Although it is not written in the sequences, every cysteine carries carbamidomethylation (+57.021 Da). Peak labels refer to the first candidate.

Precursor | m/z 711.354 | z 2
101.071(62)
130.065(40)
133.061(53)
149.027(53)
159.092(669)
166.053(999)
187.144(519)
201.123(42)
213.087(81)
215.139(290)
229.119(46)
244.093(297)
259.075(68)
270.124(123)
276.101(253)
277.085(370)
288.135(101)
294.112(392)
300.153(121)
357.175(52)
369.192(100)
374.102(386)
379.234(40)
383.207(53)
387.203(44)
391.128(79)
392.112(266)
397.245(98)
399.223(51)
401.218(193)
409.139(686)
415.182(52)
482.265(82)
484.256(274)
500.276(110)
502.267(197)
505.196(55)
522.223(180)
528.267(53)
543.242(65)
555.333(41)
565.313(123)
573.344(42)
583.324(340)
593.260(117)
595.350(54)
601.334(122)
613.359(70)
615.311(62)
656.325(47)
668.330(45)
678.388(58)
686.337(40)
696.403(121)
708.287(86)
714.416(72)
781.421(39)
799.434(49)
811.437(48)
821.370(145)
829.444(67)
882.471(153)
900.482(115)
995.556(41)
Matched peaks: y(1) at 166.053, y(2) at 294.112, y(3) at 409.139, y(4) at 522.223, y(5) at 593.260, y(6) at 708.287, y(7) at 821.370, b(2) at 215.139, b(3) at 401.218, b(4) at 502.267, b(5) at 601.334, b(6) at 714.416, b(7) at 829.444, b(8) at 900.482, y(2)-H2O at 276.101, y(2)-NH3 at 277.085, y(3)-H2O at 391.128, y(3)-NH3 at 392.112, y(4)-NH3 at 505.196, b(3)-H2O at 383.207, b(4)-H2O at 484.256, b(5)-H2O at 583.324, b(6)-H2O at 696.403, b(7)-H2O at 811.437, b(8)-H2O at 882.471, b(9)-H2O at 995.556, a(2) at 187.144, a(5) at 573.344, int TV at 201.123, int LD at 229.119, int DQ at 244.093, int WT-H2O at 270.124, int WT at 288.135, int LDA at 300.153, int IDQ at 357.175, int WTV-H2O at 369.192, int WTV at 387.203, int VLDA at 399.223, int DAID at 415.182, Q immonium at 101.071, W immonium at 159.092
Candidate: TLWTVLDAIDQM(+15.99)
P(correct): 99%
Mods: oxidation on M12 | Chemical formula: C63H100N14O21S | Bond coverage: 10 of 11 | Residues whose order the peaks leave open: T1-L2

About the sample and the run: The specimen is from Homo sapiens. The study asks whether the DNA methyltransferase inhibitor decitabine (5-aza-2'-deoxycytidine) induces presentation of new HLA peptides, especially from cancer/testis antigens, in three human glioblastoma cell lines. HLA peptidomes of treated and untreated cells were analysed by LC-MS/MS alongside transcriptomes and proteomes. Precursors were fragmented using HCD.